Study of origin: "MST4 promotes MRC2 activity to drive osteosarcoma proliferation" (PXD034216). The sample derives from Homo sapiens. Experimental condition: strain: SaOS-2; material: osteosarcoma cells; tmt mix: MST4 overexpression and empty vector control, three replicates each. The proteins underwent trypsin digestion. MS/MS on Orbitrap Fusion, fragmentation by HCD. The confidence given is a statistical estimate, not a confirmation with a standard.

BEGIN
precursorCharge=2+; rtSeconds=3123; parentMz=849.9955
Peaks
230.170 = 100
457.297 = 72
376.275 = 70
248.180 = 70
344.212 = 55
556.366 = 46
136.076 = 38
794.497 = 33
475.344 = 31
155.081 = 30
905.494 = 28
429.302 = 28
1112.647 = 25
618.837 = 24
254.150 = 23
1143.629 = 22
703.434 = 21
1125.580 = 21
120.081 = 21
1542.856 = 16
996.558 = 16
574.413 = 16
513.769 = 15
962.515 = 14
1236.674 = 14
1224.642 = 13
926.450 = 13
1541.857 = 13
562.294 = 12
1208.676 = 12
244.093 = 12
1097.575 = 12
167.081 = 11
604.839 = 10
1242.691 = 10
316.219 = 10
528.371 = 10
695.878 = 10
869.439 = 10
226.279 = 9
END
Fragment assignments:
m/z 376.275: y1
m/z 475.344: y2
m/z 574.413: y3
m/z 794.497: y5
m/z 996.558: y7
m/z 1143.629: y8
m/z 1242.691: y9
m/z 344.212: b1
m/z 457.297: b2
m/z 556.366: b3
m/z 703.434: b4
m/z 905.494: b6
m/z 962.515: b7
m/z 1125.580: b8
m/z 1224.642: b9
m/z 316.219: a1
m/z 429.302: a2
m/z 528.371: a3
m/z 1097.575: a8
m/z 120.081: imm(F)
m/z 136.076: imm(Y)
m/z 230.170: whole tag
Proposed sequence: [TMT6plex]-NLVFSDGYVVK[TMT6plex]
Estimated confidence: 0.99
Mods: a TMT 6/10/11-plex tag on the N-terminus and a TMT 6/10/11-plex tag on K11
Chemical formula: C74[13C]8H129N15[15N]2O21
Monoisotopic mass: 1697.9758 Da
Precursor error: +0.4 ppm
Cleavages seen: 9 of 10
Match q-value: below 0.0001
Protein: Ribosomal protein S6 kinase alpha-1 (RPS6KA1, Q15418)
Residues the ladder does not order: S5-D6